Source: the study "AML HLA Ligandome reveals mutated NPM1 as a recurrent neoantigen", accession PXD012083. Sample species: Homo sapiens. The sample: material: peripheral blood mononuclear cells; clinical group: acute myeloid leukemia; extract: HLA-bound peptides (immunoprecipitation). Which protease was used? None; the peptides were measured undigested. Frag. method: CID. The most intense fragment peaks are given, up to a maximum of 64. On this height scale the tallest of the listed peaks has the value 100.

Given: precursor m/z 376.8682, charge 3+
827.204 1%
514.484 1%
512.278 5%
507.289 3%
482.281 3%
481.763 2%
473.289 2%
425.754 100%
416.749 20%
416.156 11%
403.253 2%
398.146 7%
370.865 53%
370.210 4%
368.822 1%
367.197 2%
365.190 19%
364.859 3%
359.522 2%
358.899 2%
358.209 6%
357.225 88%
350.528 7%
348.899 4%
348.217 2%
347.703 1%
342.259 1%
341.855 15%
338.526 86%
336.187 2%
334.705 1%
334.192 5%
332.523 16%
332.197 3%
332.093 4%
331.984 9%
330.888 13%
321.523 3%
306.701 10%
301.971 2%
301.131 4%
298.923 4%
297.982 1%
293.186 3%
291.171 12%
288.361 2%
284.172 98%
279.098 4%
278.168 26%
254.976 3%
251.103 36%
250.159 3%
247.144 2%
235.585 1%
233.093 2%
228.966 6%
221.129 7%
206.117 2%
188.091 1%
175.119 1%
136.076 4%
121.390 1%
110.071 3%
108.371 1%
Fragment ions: [(175.119, "y1 +R"), (250.159, "y4(2+) +PRA"), (306.701, "y5(2+) +L"), (357.225, "y6(2+) +T"), (425.754, "y7(2+) +H"), (284.172, "y7(3+)"), (507.289, "y8(2+) +Y"), (338.526, "y8(3+)"), (279.098, "b2 +DY"), (416.156, "b3 +H"), (482.281, "y4-NH3"), (348.217, "y6-H2O(2+)"), (416.749, "y7-H2O(2+)"), (398.146, "b3-H2O"), (251.103, "a2"), (370.865, "precursor-H2O(3+)"), (301.131, "int YH"), (110.071, "immonium H"), (136.076, "immonium Y")]
Putative peptide: DYHTLPRAR
Match confidence: 0.99
Elemental formula: C49H77N17O14
Theoretical neutral mass: 1127.5836 Da
Error: -0.7 ppm
Matched intensity: 72%
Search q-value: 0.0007
Protein: Probable phospholipid-transporting ATPase IIB (ATP9B, O43861)
Residues: 68-76
Precursor neutral mass: 1127.583 Da
Residues the ladder does not order: P6-A8